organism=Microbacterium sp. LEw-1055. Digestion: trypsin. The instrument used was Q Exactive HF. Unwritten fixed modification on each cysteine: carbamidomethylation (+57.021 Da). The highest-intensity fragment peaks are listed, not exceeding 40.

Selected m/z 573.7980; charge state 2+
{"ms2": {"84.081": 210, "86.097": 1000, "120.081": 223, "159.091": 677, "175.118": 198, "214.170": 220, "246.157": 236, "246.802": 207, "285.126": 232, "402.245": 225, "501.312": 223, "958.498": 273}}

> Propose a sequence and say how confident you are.
1. TSGWDVVGVAR (very strong, 99%)

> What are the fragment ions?
175.12 is y1, 246.16 is y2, 402.25 is y4, 501.31 is y5, 958.50 is y9, 159.09 is imm(W)